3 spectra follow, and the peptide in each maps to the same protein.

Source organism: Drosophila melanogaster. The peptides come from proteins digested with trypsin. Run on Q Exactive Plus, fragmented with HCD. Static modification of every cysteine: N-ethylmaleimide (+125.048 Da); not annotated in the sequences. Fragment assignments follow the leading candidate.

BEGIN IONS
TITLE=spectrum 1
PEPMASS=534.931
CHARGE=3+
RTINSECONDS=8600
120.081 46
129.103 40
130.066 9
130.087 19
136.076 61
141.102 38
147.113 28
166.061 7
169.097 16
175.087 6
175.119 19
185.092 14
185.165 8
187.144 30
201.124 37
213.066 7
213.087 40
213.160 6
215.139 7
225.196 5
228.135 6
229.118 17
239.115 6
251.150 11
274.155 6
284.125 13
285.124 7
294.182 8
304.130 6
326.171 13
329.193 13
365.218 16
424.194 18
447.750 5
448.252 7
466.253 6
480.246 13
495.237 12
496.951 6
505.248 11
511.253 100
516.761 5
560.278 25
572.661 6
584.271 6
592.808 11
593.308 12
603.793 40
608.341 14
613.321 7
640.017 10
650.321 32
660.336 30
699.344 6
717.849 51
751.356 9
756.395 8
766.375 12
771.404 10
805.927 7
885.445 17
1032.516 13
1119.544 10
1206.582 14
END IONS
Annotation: 147.113 -> y1 +K, 294.182 -> y2 +F, 365.218 -> y3 +A, 480.246 -> y4 +D, 608.341 -> y5 +K, 771.404 -> y6 +Y, 885.445 -> y7 +N, 1032.516 -> y8 +F, 516.761 -> y8++, 1119.544 -> y9 +S, 560.278 -> y9++, 1206.582 -> y10 +S, 603.793 -> y10++, 660.336 -> y11++ +L, 717.849 -> y12++ +D, 766.375 -> y13++ +P, 511.253 -> y13+++, 169.097 -> b2 +AP, 284.125 -> b3 +D, 129.103 -> y1-H2O, 130.087 -> y1-NH3, 141.102 -> a2, 185.092 -> internal PD-CO, 201.124 -> internal LS, 213.087 -> internal PD, 229.118 -> internal DL, 326.171 -> internal PDL, 120.081 -> Imm-F, 136.076 -> Imm-Y
Best match: APDLSSFNYKDAFK (confidence 99%)

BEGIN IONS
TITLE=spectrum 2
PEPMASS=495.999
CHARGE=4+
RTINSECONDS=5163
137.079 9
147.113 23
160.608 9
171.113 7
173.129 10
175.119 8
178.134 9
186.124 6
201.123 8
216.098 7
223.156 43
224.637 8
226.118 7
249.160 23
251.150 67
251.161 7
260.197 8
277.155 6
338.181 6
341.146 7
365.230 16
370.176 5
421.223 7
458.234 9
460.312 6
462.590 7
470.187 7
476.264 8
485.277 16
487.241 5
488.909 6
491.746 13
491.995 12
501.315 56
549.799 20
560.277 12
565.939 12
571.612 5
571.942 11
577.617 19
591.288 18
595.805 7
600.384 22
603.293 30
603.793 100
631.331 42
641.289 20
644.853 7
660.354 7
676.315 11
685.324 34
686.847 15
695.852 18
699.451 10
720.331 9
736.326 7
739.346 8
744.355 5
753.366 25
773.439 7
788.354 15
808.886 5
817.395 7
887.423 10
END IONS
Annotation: 147.113 -> y1 +K, 260.197 -> y2 +I, 460.312 -> y4 +SL, 485.277 -> y8++, 549.799 -> y9++ +E, 631.331 -> y10++ +Y, 421.223 -> y10+++, 695.852 -> y11++ +E, 753.366 -> y12++ +D, 817.395 -> y13++ +Q, 577.617 -> y14+++ +P, 251.150 -> b2 +HL, 476.264 -> b4 +PQ, 591.288 -> b5 +D, 720.331 -> b6 +E, 686.847 -> y11-H2O++, 744.355 -> y12-H2O++, 808.886 -> y13-NH3++, 223.156 -> a2, 491.746 -> parent-NH3++++, 341.146 -> internal PQD, 470.187 -> internal PQDE, 491.995 -> parent-NH3++++ isotope
Best match: HLPQDEYEHTRDSLIK (confidence 99%)

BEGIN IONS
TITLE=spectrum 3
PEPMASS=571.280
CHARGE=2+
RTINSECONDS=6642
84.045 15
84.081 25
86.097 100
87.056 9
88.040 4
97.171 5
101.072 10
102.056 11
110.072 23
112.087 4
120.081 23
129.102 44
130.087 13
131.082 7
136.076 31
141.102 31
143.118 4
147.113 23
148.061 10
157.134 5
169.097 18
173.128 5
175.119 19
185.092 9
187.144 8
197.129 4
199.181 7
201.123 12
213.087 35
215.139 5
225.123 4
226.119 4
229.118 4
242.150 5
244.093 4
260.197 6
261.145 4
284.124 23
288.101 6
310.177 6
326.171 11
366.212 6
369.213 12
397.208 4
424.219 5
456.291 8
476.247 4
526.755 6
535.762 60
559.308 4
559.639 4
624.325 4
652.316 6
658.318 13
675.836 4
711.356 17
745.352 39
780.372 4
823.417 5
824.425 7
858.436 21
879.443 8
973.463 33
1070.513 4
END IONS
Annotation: 147.113 -> y1 +K, 310.177 -> y2 +Y, 424.219 -> y3 +N, 658.318 -> y5 +SF, 745.352 -> y6 +S, 858.436 -> y7 +L, 973.463 -> y8 +D, 1070.513 -> y9 +P, 535.762 -> y9++, 169.097 -> b2 +AP, 284.124 -> b3 +D, 397.208 -> b4 +L, 129.102 -> y1-H2O, 130.087 -> y1-NH3, 526.755 -> y9-H2O++, 141.102 -> a2, 369.213 -> a4, 173.128 -> internal LS-CO, 185.092 -> internal PD-CO, 201.123 -> internal LS, 213.087 -> internal PD, 229.118 -> internal DL, 326.171 -> internal PDL, 84.081 -> Imm-K-NH3, 86.097 -> Imm-L/I, 87.056 -> Imm-N, 88.040 -> Imm-D, 120.081 -> Imm-F, 136.076 -> Imm-Y
Best match: APDLSSFNYK (confidence 99%)

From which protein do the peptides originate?
RE02581p (Nrd1, Q5U158).

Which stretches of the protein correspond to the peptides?
APDLSSFNYK (333-342), APDLSSFNYKDAFK (333-346), HLPQDEYEHTRDSLIK (940-955).

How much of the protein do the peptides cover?
covered=30; length=1147 residues; coverage=3%